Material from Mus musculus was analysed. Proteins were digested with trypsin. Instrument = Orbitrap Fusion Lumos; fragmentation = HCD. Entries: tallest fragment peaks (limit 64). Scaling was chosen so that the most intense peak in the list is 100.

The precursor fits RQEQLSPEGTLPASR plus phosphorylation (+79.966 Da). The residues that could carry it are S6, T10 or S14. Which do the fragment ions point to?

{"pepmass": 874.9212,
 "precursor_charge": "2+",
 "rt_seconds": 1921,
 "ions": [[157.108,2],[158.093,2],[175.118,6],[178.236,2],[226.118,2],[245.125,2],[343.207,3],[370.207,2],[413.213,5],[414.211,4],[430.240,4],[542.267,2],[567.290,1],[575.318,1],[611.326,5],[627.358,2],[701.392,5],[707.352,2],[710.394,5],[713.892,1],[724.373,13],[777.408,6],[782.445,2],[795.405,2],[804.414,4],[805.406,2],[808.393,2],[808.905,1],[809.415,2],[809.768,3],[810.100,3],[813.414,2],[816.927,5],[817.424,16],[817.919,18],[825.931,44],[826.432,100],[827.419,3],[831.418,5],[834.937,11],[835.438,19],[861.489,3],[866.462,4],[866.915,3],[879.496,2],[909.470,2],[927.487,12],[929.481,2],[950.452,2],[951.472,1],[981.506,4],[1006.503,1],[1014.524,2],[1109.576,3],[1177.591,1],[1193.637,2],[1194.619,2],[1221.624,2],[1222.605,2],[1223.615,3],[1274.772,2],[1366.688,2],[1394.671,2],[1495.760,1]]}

Result: site S6, RQEQLS[+79.9663]PEGTLPASR. Localization to S6 is in line with y7 at 701.392 and y9 at 927.487; localization to T10 is not. y4 at 430.240, y7 at 701.392 and y9 at 927.487 can be matched with the modification on S6, but not with it on S14.

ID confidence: 0.99
Labelled peaks: y1-H2O = 157.11, y1-NH3 = 158.09, y1 = 175.12, y2-NH3 = 245.13, y4-NH3 = 413.21, b3 = 414.21, y4 = 430.24, b4 = 542.27, y7 = 701.39, b6-H3PO4 = 724.37, y8-NH3 = 813.41, prec-H3PO4++ = 825.93, y9-H2O = 909.47, y9 = 927.49, b11-H3PO4 = 1221.62, y13-H3PO4 = 1366.69